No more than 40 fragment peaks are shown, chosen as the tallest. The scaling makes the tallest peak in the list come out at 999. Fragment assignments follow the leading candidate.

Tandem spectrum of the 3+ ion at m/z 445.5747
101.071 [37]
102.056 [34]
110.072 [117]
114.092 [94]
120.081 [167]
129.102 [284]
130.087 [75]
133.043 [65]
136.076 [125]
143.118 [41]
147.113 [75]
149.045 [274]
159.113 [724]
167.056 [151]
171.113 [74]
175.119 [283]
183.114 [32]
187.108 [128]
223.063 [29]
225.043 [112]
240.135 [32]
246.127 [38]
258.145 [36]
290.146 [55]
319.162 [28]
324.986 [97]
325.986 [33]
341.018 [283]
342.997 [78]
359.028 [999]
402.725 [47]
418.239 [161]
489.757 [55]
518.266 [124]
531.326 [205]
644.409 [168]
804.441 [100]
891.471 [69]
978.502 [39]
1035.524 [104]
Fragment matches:
- 175.119: y1 +R
- 290.146: y2 +D
- 418.239: y3 +K
- 531.326: y4 +I
- 644.409: y5 +L
- 804.441: y6 +C(+57.02)
- 402.725: y6 2+
- 891.471: y7 +S
- 978.502: y8 +S
- 489.757: y8 2+
- 1035.524: y9 +G
- 518.266: y9 2+
- 187.108: b2 +SV
- 159.113: a2
- 240.135: IGS-H2O internal
- 258.145: IGS internal
- 133.043: Imm-C(cam)
Candidate sequences:
  SVIGSSC(+57.02)LIKDR	99%
Elemental formula: C55H99N17O19S; Protein: Translation initiation factor eIF2B subunit gamma (EIF2B3, Q9NR50); Taxon: Homo sapiens; Residues whose order the peaks leave open: S1-V2

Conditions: This sample is of Homo sapiens origin. The sample: material: primary fibroblasts; treatment: untreated control; extract: cytoplasmic fraction; method: LC-MS/MS data-dependent, Q Exactive, label-free. Digestion was done with trypsin. Precursors were fragmented using HCD.